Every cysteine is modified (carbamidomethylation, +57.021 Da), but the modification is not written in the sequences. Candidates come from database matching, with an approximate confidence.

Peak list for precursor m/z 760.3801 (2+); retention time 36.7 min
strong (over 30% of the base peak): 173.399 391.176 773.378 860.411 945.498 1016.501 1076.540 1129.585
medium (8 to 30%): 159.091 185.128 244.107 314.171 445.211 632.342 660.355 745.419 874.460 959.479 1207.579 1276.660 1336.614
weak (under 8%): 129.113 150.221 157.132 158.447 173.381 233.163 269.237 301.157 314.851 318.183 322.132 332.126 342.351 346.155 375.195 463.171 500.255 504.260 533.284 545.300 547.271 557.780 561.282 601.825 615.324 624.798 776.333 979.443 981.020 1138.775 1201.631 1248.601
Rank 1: GWFIGVSPEGDVTR (90%)
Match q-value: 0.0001
From protein: Uncharacterized protein (FEAC_14270, A0A0D8FU33)
Taxon: Ferrimicrobium acidiphilum
Order not shown by the fragments: G1-W2, P8-R14
Fragment matches: 773.378 y7, 860.411 y8, 959.479 y9, 1016.501 y10, 1129.585 y11, 1276.660 y12, 244.107 b2, 391.176 b3, 504.260 b4, 561.282 b5, 660.355 b6, 533.284 a5, 318.183 internal FIG, 129.113 immonium R, 159.091 immonium W

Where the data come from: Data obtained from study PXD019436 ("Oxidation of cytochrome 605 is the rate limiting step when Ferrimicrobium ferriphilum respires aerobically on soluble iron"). Species of origin: Ferrimicrobium acidiphilum DSM 19497. The sample: run type: fraction series; strain: DSM 19497; material: cells; fraction: basic reverse phase fraction 11. Proteins were cut into peptides with trypsin. For these measurements the instrument was Orbitrap Fusion and fragmentation was done by HCD.